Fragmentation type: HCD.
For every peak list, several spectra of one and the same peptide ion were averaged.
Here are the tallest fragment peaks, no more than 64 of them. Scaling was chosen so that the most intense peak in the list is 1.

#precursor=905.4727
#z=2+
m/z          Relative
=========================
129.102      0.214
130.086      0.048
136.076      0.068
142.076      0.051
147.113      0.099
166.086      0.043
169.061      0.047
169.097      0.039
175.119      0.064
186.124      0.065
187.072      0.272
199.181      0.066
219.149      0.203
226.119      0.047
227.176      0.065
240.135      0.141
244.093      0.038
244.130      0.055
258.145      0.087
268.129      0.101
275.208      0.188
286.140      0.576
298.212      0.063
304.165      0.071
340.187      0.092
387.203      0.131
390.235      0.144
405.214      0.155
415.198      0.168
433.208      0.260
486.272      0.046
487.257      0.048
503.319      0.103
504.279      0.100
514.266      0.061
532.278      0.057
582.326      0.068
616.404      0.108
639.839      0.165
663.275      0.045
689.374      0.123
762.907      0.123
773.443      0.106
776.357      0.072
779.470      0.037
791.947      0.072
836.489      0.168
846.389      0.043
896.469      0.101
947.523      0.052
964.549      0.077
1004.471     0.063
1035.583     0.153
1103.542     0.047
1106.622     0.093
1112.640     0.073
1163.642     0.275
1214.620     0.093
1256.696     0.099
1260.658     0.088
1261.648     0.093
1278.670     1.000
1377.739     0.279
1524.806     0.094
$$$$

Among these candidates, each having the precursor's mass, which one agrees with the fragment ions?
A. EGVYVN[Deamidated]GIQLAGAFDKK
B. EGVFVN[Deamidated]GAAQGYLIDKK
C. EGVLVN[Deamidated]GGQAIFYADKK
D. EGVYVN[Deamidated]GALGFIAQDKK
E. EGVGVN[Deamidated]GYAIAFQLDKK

Answer: B

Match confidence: 99%
Identified fragments: 147.113 is y1; 275.208 is y2; 390.235 is y3; 503.319 is y4; 616.404 is y5; 779.470 is y6; 836.489 is y7; 964.549 is y8; 1035.583 is y9; 1106.622 is y10; 1163.642 is y11; 582.326 is y11(2+); 1278.670 is y12; 639.839 is y12(2+); 1377.739 is y13; 689.374 is y13(2+); 1524.806 is y14; 762.907 is y14(2+); 187.072 is b2; 286.140 is b3; 433.208 is b4; 532.278 is b5; 129.102 is y1-H2O; 130.086 is y1-NH3; 947.523 is y8-NH3; 1260.658 is y12-H2O; 1261.648 is y12-NH3; 169.061 is b2-H2O; 268.129 is b3-H2O; 415.198 is b4-H2O; 514.266 is b5-H2O; 258.145 is a3; 405.214 is a4; 504.279 is a5; 896.469 is parent-H2O(2+); 199.181 is internal LI-CO; 227.176 is internal LI; 244.093 is internal N[Deamidated]GA; 244.130 is internal DK; 304.165 is internal GVF; 136.076 is Imm-Y